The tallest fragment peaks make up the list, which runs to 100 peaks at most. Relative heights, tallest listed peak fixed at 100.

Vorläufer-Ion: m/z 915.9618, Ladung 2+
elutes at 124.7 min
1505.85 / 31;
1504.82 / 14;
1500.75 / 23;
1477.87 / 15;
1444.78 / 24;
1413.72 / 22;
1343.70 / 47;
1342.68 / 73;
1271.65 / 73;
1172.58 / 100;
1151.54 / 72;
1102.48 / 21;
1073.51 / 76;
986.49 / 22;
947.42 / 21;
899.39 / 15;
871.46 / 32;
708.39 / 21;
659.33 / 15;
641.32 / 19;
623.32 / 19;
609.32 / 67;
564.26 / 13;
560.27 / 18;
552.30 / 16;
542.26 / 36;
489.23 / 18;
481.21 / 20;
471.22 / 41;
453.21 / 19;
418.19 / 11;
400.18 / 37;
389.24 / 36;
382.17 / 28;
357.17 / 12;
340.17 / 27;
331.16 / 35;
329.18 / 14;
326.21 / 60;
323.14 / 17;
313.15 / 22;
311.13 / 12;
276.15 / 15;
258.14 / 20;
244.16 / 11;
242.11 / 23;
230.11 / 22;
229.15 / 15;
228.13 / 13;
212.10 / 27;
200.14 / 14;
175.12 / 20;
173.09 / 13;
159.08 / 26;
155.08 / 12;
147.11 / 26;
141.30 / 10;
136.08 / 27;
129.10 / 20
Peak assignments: 129.10 y1-18 | 136.08 immonium Y | 147.11 y1 | 155.08 int(AT-18) | 159.08 b2 | 173.09 int(AT) | 212.10 b3-18 | 230.11 b3 | 258.14 y2-18 | 276.15 y2 | 313.15 b4-18 | 329.18 int(SAAV) | 331.16 b4 | 389.24 y3 | 400.18 b5-18 | 418.19 b5 | 471.22 b6-18 | 489.23 b6 | 542.26 b7-18 | 552.30 y4 | 560.27 b7 | 609.32 y5 | 641.32 b8-18 | 659.33 b8 | 708.39 y6 | 871.46 y7 | 986.49 y8 | 1073.51 y9 | 1172.58 y10 | 1271.65 y11 | 1342.68 y12 | 1413.72 y13 | 1500.75 y14
Likeliest peptide: ASATSAAVVSDYVGYLEK (99%)
Modifications: none
Precursor error: +2.4 ppm
Cleavages seen: 16 of 17
Order not fixed by the main ion series: A1-S2

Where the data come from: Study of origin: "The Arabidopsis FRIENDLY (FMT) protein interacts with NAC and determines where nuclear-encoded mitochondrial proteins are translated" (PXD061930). The biological source of the sample is Arabidopsis thaliana. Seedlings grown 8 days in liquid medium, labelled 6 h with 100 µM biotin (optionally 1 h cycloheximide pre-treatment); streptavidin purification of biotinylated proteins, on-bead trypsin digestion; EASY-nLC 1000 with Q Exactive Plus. Conditions of this sample: material: seedlings; time: 8 days growth, 6 h biotin labelling; medium: liquid medium; extract: streptavidin-purified biotinylated proteins, on-bead trypsin digest. Proteolytic enzyme: trypsin. Measurements were performed with Q Exactive Plus as the instrument.